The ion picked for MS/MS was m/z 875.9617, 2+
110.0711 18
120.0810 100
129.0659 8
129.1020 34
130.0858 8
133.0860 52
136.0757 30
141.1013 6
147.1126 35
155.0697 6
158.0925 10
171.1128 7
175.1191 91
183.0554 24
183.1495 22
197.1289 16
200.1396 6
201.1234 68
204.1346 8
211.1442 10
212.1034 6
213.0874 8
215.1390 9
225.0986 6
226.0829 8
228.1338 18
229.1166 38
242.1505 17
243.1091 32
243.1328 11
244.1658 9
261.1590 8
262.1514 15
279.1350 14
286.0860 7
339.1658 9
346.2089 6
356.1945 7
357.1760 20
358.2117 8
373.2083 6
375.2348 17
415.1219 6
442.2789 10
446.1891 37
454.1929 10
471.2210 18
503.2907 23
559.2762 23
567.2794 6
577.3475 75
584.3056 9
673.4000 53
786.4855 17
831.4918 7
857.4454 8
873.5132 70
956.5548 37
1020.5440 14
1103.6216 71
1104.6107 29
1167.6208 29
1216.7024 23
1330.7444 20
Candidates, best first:
  DLQNLFM[Oxidation]SLGLQLSR | 99%
Formula: C76H127N21O24S | Calculated monoisotopic mass: 1749.9084 Da | Mass error: +0.3 ppm | Explained intensity: 61% | Order not fixed by the main ion series: D1-L2, G10-L11
Fragment matches: 175.1191 y1 | 262.1514 y2 | 375.2348 y3 | 503.2907 y4 | 673.4000 y6 | 786.4855 y7 | 873.5132 y8 | 1020.5440 y9 | 1167.6208 y10 | 229.1166 b2 | 357.1760 b3 | 471.2210 b4 | 584.3056 b5 | 158.0925 y1-NH3 | 358.2117 y3-NH3 | 956.5548 y9-CH4SO | 1103.6216 y10-CH4SO | 1216.7024 y11-CH4SO | 1330.7444 y12-CH4SO | 339.1658 b3-H2O | 454.1929 b4-NH3 | 567.2794 b5-NH3 | 201.1234 a2 | 171.1128 int(LG) | 200.1396 int(NL-CO) | 228.1338 int(NL) | 242.1505 int(LQ) | 243.1091 int(QN) | 261.1590 int(LF) | 356.1945 int(LQN) | 120.0810 imm(F)

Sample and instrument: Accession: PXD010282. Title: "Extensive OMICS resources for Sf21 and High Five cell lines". Species listed for the study: Spodoptera frugiperda and Trichoplusia ni. Sample details: strain: Sf21; material: cells; extract: tryptic peptides, high pH reversed-phase prefractionated; method: MaxQuant Andromeda peak list, HCD FTMS. The proteins had been digested by trypsin. Charge deconvolution was applied to those fragments whose charge was readable.